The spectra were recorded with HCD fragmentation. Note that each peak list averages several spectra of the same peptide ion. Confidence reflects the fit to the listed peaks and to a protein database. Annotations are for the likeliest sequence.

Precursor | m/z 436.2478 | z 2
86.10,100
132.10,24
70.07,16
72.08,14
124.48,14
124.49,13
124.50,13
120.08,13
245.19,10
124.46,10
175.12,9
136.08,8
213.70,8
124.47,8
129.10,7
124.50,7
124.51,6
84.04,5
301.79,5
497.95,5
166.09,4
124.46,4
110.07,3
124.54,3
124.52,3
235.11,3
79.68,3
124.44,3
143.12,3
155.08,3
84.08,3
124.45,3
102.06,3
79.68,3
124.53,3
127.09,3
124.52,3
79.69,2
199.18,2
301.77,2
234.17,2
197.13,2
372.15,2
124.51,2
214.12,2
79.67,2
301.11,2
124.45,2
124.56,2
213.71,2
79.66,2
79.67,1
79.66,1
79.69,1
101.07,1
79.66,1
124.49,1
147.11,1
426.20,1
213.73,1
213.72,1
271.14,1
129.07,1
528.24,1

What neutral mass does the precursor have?
Take the m/z, subtract 1.00728, multiply what remains by 2, and you get 870.481 Da.

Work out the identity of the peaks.
132.10 = y1 +L, 245.19 = y2 +L, 129.07 = b2 +AG, 372.15 = b4 +EN, 528.24 = b6 +VG, 101.07 = a2, 271.14 = NVG internal, 301.11 = GEN internal, 72.08 = immonium V, 84.04 = immonium E-H2O, 86.10 = immonium L/I, 102.06 = immonium E

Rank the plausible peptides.
AGENVGVLL
Confidence: 99%

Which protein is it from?
Elongation factor Tu 2 (tufB, P0CE48), residues 271 to 279; number of other genes with the same peptide: 1.

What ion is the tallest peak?
The peak at m/z 86.10 is the ion immonium L/I, which here means the immonium ion of leucine or isoleucine.